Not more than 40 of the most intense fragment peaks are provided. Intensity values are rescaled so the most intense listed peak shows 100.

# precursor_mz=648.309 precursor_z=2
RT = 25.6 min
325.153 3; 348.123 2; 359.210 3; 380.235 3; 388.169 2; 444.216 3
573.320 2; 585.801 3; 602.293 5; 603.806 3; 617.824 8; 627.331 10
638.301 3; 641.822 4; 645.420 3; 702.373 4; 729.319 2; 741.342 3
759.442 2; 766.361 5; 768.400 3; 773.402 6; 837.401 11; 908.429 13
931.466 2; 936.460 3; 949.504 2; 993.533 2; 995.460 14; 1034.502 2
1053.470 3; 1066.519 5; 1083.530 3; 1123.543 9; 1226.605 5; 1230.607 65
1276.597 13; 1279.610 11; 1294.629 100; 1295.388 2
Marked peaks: 766.36: y6, 837.40: y7 +A, 908.43: y8 +A, 995.46: y9 +S, 1066.52: y10 +A, 1123.54: y11 +G, 573.32: y5-CH4SO, 773.40: y7-CH4SO, 931.47: y9-CH4SO
Candidate: ATGASAAEM[Oxidation]IETK (99%)
Modifications: oxidation on M9; Formula: C52H90N14O22S; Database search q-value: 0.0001; Protein: Ankyrin repeat and SAM domain-containing protein 1A (ANKS1A, Q92625); Location: 1073-1085; Neutral mass: 1294.603 Da

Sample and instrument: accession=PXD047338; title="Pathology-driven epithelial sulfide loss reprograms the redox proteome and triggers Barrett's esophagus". The sample comes from Homo sapiens. Recorded for this sample: material: esophageal biopsy. Peptides were produced with trypsin as the protease. The measurements were made on timsTOF Pro 2.